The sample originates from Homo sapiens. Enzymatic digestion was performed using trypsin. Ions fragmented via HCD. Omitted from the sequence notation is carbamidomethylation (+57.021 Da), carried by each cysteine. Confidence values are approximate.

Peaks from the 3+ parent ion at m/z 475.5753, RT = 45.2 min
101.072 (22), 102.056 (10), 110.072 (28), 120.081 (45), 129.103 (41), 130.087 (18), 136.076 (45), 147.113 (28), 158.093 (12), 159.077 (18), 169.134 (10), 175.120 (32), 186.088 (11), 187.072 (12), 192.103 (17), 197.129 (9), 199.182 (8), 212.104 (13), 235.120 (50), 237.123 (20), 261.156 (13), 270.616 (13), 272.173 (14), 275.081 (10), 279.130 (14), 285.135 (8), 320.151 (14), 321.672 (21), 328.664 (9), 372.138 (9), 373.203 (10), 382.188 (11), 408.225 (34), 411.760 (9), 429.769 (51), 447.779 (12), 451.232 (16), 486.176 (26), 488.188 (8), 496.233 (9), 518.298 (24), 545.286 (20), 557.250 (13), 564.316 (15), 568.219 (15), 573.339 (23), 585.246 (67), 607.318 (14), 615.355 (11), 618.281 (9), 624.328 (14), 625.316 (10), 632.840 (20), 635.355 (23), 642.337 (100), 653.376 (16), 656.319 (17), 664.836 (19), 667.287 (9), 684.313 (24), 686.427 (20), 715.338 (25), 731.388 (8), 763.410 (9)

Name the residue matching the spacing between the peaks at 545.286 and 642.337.
The separation is 97.051, consistent with proline (P) at residue mass 97.053.

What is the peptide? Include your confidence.
1. VPNCNVVPHFNK, firm

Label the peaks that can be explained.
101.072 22 none
102.056 10 none
110.072 28 immonium H
120.081 45 immonium F
129.103 41 y1-H2O
130.087 18 y1-NH3
136.076 45 none
147.113 28 y1
158.093 12 none
159.077 18 none
169.134 10 a2
175.120 32 none
186.088 11 none
187.072 12 none
192.103 17 none
197.129 9 b2
199.182 8 none
212.104 13 none
235.120 50 none
237.123 20 none
261.156 13 y2
270.616 13 none
272.173 14 none
275.081 10 none
279.130 14 none
285.135 8 none
320.151 14 none
321.672 21 y5++
328.664 9 none
372.138 9 internal PNC
373.203 10 none
382.188 11 internal PHF
408.225 34 y3
411.760 9 none
429.769 51 none
447.779 12 none
451.232 16 none
486.176 26 internal PNCN
488.188 8 none
496.233 9 internal PHFN
518.298 24 none
545.286 20 y4
557.250 13 a5
564.316 15 none
568.219 15 b5-NH3
573.339 23 none
585.246 67 b5
607.318 14 none
615.355 11 none
618.281 9 none
624.328 14 none
625.316 10 y5-NH3
632.840 20 none
635.355 23 none
642.337 100 y5
653.376 16 none
656.319 17 a6
664.836 19 none
667.287 9 b6-NH3
684.313 24 b6
686.427 20 none
715.338 25 none
731.388 8 none
763.410 9 none
Apparently also in the isolation window: KIEFPPPNEEAR (3+, m/z 476.25): y1 = 175.12; b4 = 518.30; b5 = 615.36; y5 = 618.28; y6 = 715.34